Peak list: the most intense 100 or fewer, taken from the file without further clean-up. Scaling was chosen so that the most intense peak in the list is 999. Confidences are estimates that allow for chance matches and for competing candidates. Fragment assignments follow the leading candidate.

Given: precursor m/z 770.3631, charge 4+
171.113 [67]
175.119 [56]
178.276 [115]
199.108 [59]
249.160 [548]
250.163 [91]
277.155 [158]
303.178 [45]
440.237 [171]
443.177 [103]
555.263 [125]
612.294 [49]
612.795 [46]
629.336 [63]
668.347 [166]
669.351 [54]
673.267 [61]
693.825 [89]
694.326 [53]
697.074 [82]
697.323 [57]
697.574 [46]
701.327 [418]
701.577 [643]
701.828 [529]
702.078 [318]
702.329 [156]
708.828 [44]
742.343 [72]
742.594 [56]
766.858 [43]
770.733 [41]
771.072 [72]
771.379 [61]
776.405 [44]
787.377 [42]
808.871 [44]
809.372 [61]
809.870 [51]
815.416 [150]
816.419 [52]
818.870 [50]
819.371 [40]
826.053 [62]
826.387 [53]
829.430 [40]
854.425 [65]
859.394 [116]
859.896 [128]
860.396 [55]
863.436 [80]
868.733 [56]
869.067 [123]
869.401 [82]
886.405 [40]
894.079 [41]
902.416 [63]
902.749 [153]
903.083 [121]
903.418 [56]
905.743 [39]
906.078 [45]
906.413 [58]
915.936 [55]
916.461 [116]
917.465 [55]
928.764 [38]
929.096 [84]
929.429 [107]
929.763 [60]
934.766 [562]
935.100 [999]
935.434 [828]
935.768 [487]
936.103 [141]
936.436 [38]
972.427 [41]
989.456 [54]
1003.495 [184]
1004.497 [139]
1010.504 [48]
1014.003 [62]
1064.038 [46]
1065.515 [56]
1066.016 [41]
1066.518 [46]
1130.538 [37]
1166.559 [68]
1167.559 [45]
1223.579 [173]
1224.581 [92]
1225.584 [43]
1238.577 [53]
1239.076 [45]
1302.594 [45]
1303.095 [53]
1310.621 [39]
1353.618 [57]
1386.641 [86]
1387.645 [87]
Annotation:
* 175.119 = y1 +R
* 303.178 = y2 +Q
* 440.237 = y3 +H
* 555.263 = y4 +D
* 668.347 = y5 +I
* 815.416 = y6 +F
* 916.461 = y7 +T
* 1003.495 = y8 +S
* 1166.559 = y9 +Y
* 1223.579 = y10 +G
* 612.294 = y10²⁺
* 1386.641 = y11 +Y
* 693.825 = y11²⁺
* 808.871 = y13²⁺ +TE
* 859.394 = y14²⁺ +T
* 915.936 = y15²⁺ +L
* 1065.515 = y18²⁺ +GNK
* 787.377 = y20³⁺ +TE
* 1302.594 = y22²⁺ +ED
* 868.733 = y22³⁺
* 902.416 = y23³⁺ +T
* 934.766 = y24³⁺ +P
* 701.327 = y24⁴⁺
* 277.155 = b2 +IY
* 249.160 = a2
* 171.113 = internal-PT-CO
* 199.108 = internal-PT
* 443.177 = internal-PTED
* 673.267 = internal-PTEDTE
* 250.163 = a2 isotope
* 612.795 = y10²⁺ isotope
* 669.351 = y5 isotope
* 694.326 = y11²⁺ isotope
* 701.577 = y24⁴⁺ isotope
* 701.828 = y24⁴⁺ 2nd isotope
* 702.078 = y24⁴⁺ 3rd isotope
* 809.372 = y13²⁺ isotope
* 809.870 = y13²⁺ 2nd isotope
* 816.419 = y6 isotope
* 859.896 = y14²⁺ isotope
* 860.396 = y14²⁺ 2nd isotope
* 869.067 = y22³⁺ isotope
* 869.401 = y22³⁺ 2nd isotope
* 902.749 = y23³⁺ isotope
* 903.083 = y23³⁺ 2nd isotope
* 903.418 = y23³⁺ 3rd isotope
* 917.465 = y7 isotope
* 935.100 = y24³⁺ isotope
* 935.434 = y24³⁺ 2nd isotope
* 935.768 = y24³⁺ 3rd isotope
* 1004.497 = y8 isotope
* 1066.016 = y18²⁺ isotope
* 1066.518 = y18²⁺ 2nd isotope
* 1167.559 = y9 isotope
* 1224.581 = y10 isotope
* 1225.584 = y10 2nd isotope
* 1303.095 = y22²⁺ isotope
* 1387.645 = y11 isotope
Match: IYPTEDTEGNKLTTEYGYSTFIDHQR
Conf.: 99%
Formula: C136H200N34O48 | Calculated monoisotopic mass: 3077.4254 Da | Error: -0.7 ppm | Explained intensity: 79% | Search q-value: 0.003 | Peptide ends: one end was not made by the enzyme

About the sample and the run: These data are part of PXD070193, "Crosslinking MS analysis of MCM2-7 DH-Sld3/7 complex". Derived from Saccharomyces cerevisiae. Experimental condition: run type: fraction series; material: purified MCM2-7 double hexamer-Sld3/Sld7 protein complex; treatment: BS3 crosslinking; dose: 5 mM BS3; extract: tryptic peptides, size exclusion enriched crosslinked peptides; fraction: SEC fraction 8. The proteins had been digested by trypsin. MS/MS acquired on Orbitrap Fusion Lumos.